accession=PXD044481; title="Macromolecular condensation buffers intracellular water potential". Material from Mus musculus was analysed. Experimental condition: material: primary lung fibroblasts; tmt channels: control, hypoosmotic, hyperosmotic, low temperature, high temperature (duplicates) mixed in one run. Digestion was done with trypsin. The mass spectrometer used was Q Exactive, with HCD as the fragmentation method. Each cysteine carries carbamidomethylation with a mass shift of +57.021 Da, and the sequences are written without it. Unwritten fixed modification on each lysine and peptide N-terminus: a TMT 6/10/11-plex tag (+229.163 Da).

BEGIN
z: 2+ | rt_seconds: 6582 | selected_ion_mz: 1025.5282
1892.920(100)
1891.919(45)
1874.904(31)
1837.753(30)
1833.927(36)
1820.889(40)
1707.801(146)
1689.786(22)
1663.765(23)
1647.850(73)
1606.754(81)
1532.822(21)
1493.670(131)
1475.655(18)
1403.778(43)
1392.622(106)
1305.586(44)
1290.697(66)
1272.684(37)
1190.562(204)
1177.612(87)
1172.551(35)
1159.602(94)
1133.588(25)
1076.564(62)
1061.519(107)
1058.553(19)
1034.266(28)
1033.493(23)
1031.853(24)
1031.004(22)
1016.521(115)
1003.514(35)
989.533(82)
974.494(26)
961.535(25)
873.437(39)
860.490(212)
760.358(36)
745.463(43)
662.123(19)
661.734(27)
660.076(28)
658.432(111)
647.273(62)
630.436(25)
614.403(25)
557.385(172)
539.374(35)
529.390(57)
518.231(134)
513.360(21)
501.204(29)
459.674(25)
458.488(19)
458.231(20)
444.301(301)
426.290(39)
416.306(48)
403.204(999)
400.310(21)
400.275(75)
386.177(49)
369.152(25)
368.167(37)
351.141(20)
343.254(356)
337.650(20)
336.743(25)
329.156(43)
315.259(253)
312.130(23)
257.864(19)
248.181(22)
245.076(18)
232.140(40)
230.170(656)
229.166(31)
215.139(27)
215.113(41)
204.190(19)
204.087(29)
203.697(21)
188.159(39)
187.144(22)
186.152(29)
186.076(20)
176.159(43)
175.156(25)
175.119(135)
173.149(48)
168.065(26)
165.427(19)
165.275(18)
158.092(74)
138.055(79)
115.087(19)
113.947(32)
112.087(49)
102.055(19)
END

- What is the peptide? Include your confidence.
  LTLTSDESTLIEDGNGR (very high)

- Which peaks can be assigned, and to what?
  imm(E): 102.055
imm(R-NH3): 112.087
y1-NH3+: 158.092
y1+: 175.119
internal TL-CO: 187.144
y2-NH3+: 215.113
internal TL: 215.139
whole tag: 230.170
y2+: 232.140
internal DE: 245.076
a1+: 315.259
y3-NH3+: 329.156
b1+: 343.254
y4-NH3+: 386.177
y4+: 403.204
a2+: 416.306
b2-H2O+: 426.290
b2+: 444.301
y5-NH3+: 501.204
y5+: 518.231
a3+: 529.390
b3-H2O+: 539.374
b3+: 557.385
a4+: 630.436
y6+: 647.273
b4+: 658.432
b5+: 745.463
y7+: 760.358
b6+: 860.490
y8+: 873.437
a7+: 961.535
y9+: 974.494
b7+: 989.533
parent-H2O++: 1016.521
b8-H2O+: 1058.553
y10+: 1061.519
b8+: 1076.564
b9-H2O+: 1159.602
y11-H2O+: 1172.551
b9+: 1177.612
y11+: 1190.562
b10-H2O+: 1272.684
b10+: 1290.697
y12+: 1305.586
y13+: 1392.622
b11+: 1403.778
y14-H2O+: 1475.655
y14+: 1493.670
b12+: 1532.822
y15+: 1606.754
b13+: 1647.850
y16-H2O+: 1689.786
y16+: 1707.801

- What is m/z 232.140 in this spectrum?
  m/z 232.140 is identified as y2+, representing the last 2 residues (GR), charge 1+.

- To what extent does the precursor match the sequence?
  Taking 1025.5287 as the calculated m/z, the error equals -0.5 ppm.